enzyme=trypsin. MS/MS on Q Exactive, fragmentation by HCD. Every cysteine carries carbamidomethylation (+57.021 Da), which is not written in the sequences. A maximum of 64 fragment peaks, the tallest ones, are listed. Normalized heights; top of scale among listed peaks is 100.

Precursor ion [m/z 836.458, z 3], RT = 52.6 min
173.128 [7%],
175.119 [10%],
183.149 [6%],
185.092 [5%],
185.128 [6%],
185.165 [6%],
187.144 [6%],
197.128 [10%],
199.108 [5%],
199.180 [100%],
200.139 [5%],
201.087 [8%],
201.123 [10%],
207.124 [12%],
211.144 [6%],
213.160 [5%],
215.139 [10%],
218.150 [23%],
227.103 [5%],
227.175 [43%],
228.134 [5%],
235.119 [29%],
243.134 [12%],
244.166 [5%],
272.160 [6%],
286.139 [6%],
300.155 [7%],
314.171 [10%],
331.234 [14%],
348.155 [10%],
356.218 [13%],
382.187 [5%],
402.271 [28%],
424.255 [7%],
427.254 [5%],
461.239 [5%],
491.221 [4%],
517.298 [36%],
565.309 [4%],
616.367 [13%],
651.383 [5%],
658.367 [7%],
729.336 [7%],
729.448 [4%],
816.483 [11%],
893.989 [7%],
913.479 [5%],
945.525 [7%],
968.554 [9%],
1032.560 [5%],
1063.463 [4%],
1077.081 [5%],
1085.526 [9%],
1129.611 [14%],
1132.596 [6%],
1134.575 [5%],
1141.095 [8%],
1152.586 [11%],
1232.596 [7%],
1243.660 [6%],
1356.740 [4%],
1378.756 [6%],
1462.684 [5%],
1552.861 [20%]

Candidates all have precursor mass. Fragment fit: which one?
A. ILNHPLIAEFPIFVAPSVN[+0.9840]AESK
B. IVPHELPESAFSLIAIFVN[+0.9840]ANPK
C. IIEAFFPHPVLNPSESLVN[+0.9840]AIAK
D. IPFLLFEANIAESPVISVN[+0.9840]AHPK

Candidate C, IIEAFFPHPVLNPSESLVN[+0.9840]AIAK. b and y ions that find a matching peak: 2 for A, 3 for B, 20 for C and 3 for D.

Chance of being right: 0.99
Fragment assignments:
m/z 218.150: y2
m/z 331.234: y3
m/z 402.271: y4
m/z 517.298: y5
m/z 616.367: y6
m/z 729.448: y7
m/z 816.483: y8
m/z 945.525: y9
m/z 1032.560: y10
m/z 1129.611: y11
m/z 565.309: y11 2+
m/z 1243.660: y12
m/z 1356.740: y13
m/z 1552.861: y15
m/z 893.989: y17 2+
m/z 1141.095: y21 2+
m/z 227.175: b2
m/z 356.218: b3
m/z 427.254: b4
m/z 1378.756: b12
m/z 200.139: y2-H2O
m/z 201.123: y2-NH3
m/z 199.180: a2
m/z 185.092: internal-PS
m/z 185.128: internal-AI
m/z 185.165: internal-VL-CO
m/z 197.128: internal-PV
m/z 201.087: internal-EA
m/z 207.124: internal-PH-CO
m/z 213.160: internal-VL
m/z 215.139: internal-IE-CO
m/z 228.134: internal-LN
m/z 235.119: internal-PH
m/z 243.134: internal-IE
m/z 286.139: internal-VN[+0.9840]A
m/z 300.155: internal-N[+0.9840]AI
m/z 314.171: internal-IEA
m/z 348.155: internal-EAF
m/z 382.187: internal-FPH
m/z 424.255: internal-PVLN
m/z 461.239: internal-IEAF
m/z 658.367: internal-PHPVLN